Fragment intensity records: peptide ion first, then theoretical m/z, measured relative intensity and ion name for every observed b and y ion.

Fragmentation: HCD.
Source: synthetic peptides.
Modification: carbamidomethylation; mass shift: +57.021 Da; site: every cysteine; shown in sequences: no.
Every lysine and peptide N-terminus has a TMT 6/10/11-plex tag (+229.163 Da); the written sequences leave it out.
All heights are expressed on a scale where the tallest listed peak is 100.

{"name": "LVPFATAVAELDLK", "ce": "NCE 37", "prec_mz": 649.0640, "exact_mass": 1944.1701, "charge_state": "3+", "ions": [[343.2543,12,"b1"],[376.2757,88,"y1"],[442.3227,68,"b2"],[489.3598,91,"y2"],[539.3754,1,"b3"],[604.3867,100,"y3"],[686.4438,49,"b4"],[717.4708,51,"y4"],[757.4810,48,"b5"],[846.5134,36,"y5"],[858.5287,22,"b6"],[917.5505,42,"y6"],[929.5658,57,"b7"],[1016.6190,10,"y7"],[1028.6342,16,"b8"],[1099.6713,6,"b9"],[1228.7139,6,"b10"]]}

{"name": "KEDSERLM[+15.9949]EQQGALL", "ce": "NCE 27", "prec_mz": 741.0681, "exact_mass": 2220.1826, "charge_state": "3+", "ions": [[132.1019,12,"y1"],[245.1860,55,"y2"],[358.7390,3,"b2++"],[416.2525,38,"b3++"],[602.3403,3,"b6++"],[658.8824,3,"b7++"],[732.4001,5,"b8++"],[796.9213,8,"b9++"],[831.4976,3,"b3"],[860.9506,12,"b10++"],[924.9799,15,"b11++"],[953.4907,20,"b12++"],[989.0092,100,"b13++"],[1045.5513,20,"b14++"],[1390.6995,3,"y12"]]}

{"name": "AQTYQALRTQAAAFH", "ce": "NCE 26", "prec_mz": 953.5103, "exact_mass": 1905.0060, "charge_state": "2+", "ions": [[156.0768,26,"y1"],[301.2073,9,"b1"],[303.1452,13,"y2"],[374.1823,9,"y3"],[429.2659,7,"b2"],[445.2194,5,"y4"],[516.2565,4,"y5"],[530.3136,6,"b3"],[693.3769,4,"b4"],[695.8857,3,"b10++"],[731.4042,4,"b11++"],[745.3628,3,"y7"],[766.9228,9,"b12++"],[802.4413,35,"b13++"],[803.4102,3,"y14++"],[821.4355,5,"b5"],[875.9755,100,"b14++"],[892.4726,4,"b6"],[901.4639,6,"y8"],[1005.5566,3,"b7"],[1014.5479,2,"y9"],[1085.5851,4,"y10"],[1161.6577,2,"b8"],[1213.6437,3,"y11"],[1376.7069,4,"y12"],[1390.7640,2,"b10"],[1477.7546,4,"y13"],[1532.8383,5,"b12"],[1603.8754,5,"b13"],[1605.8132,3,"y14"],[1750.9437,10,"b14"]]}

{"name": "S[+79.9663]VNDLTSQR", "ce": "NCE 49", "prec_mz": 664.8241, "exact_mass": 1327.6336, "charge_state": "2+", "ions": [[175.1190,100,"y1"],[303.1775,16,"y2"],[390.2096,15,"y3"],[397.1686,9,"b1"],[491.2572,10,"y4"],[604.3413,41,"y5"],[719.3682,4,"y6"],[725.3068,8,"b4"],[833.4112,4,"y7"],[932.4796,2,"y8"]]}